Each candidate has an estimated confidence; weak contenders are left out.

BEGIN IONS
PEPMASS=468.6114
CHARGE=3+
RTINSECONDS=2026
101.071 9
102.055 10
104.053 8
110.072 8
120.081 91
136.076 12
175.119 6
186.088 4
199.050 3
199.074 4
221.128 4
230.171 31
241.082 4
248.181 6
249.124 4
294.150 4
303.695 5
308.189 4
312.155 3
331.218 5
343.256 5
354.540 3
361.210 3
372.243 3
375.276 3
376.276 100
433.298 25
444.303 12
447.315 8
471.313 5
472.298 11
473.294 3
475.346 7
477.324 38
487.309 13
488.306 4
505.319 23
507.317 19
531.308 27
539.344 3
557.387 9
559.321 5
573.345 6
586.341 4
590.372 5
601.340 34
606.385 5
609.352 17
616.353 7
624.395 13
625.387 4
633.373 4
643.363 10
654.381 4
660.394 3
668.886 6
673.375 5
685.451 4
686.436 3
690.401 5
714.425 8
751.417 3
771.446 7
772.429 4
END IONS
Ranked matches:
* [TMT6plex]-LEELGQEK[TMT6plex] (prob. 99%)
Modifications: a TMT 6/10/11-plex tag on the N-terminus and a TMT 6/10/11-plex tag on K8; Chemical formula: C56[13C]8H108N12[15N]2O20; Mass error: +3.6 ppm; Share of listed intensity explained: 41%; Protein's organism: Rattus norvegicus; Neutral mass: 1402.812 Da; Order not shown by the fragments: none
Matched peaks: 376.276 [y(1)], 505.319 [y(2)], 633.373 [y(3)], 690.401 [y(4)], 343.256 [b(1)], 472.298 [b(2)], 601.340 [b(3)], 714.425 [b(4)], 771.446 [b(5)], 487.309 [y(2)-H2O], 616.353 [y(3)-NH3], 308.189 [y(3)-H2O²⁺], 673.375 [y(4)-NH3], 444.303 [a(2)], 573.345 [a(3)], 101.071 [immonium Q], 102.055 [immonium E], 230.171 [tag ion]

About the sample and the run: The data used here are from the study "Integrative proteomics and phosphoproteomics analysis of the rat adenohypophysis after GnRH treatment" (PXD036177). Taxonomy: Rattus norvegicus. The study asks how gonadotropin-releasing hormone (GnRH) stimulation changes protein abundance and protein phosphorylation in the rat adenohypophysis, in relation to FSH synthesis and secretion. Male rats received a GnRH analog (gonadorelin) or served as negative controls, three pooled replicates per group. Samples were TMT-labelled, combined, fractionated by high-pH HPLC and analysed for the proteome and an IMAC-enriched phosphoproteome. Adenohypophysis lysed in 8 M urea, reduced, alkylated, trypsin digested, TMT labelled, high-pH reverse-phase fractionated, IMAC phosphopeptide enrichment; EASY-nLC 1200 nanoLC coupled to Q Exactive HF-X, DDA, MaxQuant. Experimental condition: material: adenohypophysis; multiplexed conditions: negative control and GnRH (gonadorelin) treated. Cleavage enzyme: trypsin. The technique used to fragment the peptides was HCD.